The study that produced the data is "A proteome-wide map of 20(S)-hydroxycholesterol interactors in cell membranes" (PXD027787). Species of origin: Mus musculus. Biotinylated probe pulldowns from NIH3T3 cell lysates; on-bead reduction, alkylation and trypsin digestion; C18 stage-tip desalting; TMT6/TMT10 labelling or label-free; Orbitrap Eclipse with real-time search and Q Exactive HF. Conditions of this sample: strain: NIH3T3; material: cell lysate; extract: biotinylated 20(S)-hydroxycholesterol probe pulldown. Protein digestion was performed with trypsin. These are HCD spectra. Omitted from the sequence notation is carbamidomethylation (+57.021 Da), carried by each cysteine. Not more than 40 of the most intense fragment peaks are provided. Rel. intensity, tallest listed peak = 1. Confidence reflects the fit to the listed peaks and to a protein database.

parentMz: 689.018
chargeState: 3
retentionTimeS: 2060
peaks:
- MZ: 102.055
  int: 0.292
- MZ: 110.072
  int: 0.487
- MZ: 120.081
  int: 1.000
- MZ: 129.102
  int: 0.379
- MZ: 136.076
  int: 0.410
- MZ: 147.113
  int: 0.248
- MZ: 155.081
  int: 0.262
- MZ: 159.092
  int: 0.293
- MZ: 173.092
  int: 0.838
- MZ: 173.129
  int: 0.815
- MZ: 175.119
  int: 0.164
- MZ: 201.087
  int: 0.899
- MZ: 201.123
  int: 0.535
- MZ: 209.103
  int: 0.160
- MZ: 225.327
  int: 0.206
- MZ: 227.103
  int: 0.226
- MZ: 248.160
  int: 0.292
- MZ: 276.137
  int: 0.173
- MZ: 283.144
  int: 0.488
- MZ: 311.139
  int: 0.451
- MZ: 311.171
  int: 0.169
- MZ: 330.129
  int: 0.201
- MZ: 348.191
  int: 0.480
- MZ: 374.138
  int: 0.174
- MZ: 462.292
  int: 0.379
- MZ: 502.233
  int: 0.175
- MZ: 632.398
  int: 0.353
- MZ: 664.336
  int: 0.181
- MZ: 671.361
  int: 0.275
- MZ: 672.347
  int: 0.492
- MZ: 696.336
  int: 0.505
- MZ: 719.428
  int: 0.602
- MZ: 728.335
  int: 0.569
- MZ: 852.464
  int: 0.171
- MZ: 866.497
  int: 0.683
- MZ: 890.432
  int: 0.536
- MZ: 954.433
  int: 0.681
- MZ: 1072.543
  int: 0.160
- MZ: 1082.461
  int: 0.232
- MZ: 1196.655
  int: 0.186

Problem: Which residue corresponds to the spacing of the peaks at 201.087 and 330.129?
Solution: Between the peaks lies a gap of 129.042, matching glutamate (E), for which the residue mass is 129.043.

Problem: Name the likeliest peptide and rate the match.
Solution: AEEALAHM(ox)GSSVFSGITLTK
Assignment confidence: high, 90%
Close rivals: none found

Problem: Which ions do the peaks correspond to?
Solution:
- 102.055: immonium E
- 110.072: immonium H
- 120.081: immonium F
- 129.102: y1-H2O
- 147.113: y1
- 173.092: a2
- 201.087: b2
- 209.103: AH internal
- 248.160: y2
- 330.129: b3
- 462.292: y4
- 632.398: y6
- 672.347: y13++
- 719.428: y7
- 866.497: y8
- 1082.461: b11-H2O
- 1196.655: y12

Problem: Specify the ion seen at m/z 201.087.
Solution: The m/z 201.087 peak is b2, meaning the first 2 residues (AE), charge 1+.

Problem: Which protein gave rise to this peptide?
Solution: NPC intracellular cholesterol transporter 1 (Npc1, O35604), residues 1186 to 1205.

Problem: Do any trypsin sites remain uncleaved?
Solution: None present.